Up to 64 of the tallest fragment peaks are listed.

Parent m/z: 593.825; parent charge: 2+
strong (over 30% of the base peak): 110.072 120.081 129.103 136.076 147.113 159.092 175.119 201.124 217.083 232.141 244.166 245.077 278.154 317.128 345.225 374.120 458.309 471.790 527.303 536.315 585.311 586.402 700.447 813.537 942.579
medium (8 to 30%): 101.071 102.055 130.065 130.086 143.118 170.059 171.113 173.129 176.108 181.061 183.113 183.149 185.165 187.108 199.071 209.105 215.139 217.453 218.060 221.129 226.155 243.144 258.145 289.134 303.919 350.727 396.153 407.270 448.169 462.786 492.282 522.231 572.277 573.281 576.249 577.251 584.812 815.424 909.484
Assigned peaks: 175.12 -> y1 +R | 232.14 -> y2 +G | 345.23 -> y3 +L | 458.31 -> y4 +L | 586.40 -> y5 +K | 700.45 -> y6 +N | 350.73 -> y6^2 | 813.54 -> y7 +L | 407.27 -> y7^2 | 942.58 -> y8 +E | 471.79 -> y8^2 | 536.32 -> y9^2 +E | 245.08 -> b2 +DE | 374.12 -> b3 +E | 462.79 -> y8-18^2 | 527.30 -> y9-18^2 | 217.08 -> a2 | 585.31 -> prec-17^2 | 143.12 -> int. LG-28 | 171.11 -> int. LG | 243.14 -> int. NK | 102.06 -> imm. E
Suggested sequence: DEELNKLLGR
Confidence: 0.99
Mods: none
Chemical formula: C50H87N15O18
Share of listed intensity explained: 45%
Bonds covered: 9 of 9
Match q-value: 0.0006
Cleavage: one end was not made by the enzyme

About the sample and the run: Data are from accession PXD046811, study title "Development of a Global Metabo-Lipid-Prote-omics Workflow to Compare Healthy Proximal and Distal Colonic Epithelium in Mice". In terms of species, the sample is from Mus musculus. Sample conditions: genotype: wild type; health: healthy. Digestion: trypsin. Which instrument and fragmentation? Q Exactive HF-X and HCD.